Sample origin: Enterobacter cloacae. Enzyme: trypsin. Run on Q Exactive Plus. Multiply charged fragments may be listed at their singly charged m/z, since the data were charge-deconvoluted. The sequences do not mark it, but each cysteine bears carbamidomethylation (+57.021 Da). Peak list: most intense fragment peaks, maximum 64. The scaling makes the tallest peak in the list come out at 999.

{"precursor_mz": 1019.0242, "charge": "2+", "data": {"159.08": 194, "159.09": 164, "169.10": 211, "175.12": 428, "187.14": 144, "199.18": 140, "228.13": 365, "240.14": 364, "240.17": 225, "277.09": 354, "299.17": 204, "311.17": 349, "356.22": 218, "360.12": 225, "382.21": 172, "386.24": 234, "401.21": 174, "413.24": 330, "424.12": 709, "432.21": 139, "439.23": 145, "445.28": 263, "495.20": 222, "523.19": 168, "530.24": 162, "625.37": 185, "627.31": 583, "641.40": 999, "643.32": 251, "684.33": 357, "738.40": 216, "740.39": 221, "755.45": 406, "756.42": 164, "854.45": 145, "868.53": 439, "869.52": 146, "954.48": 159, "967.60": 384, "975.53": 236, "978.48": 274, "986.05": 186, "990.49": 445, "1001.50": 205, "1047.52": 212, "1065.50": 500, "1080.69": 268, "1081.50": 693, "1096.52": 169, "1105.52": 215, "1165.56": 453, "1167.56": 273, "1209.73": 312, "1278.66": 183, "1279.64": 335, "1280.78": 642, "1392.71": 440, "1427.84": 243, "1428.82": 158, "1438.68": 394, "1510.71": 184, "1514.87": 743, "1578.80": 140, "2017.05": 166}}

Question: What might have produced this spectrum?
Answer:
1) M(ox)EM(ox)VSFAELVLNPVAQVK [confident, 99%]

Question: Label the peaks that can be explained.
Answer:
m/z 641.40: y6
m/z 1514.87: y14
m/z 424.12: b3
m/z 1280.78: y12
m/z 868.53: y8
m/z 755.45: y7
m/z 967.60: y9
m/z 277.09: b2
m/z 311.17: internal NPV
m/z 413.24: internal AELV
m/z 1209.73: y11
m/z 1080.69: y10
m/z 445.28: y4
m/z 1427.84: y13
m/z 360.12: b3-CH4SO
m/z 495.20: a4
m/z 523.19: b4

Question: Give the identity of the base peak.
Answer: The peak at m/z 641.40 is y6: the last 6 residues (PVAQVK), charge 1+.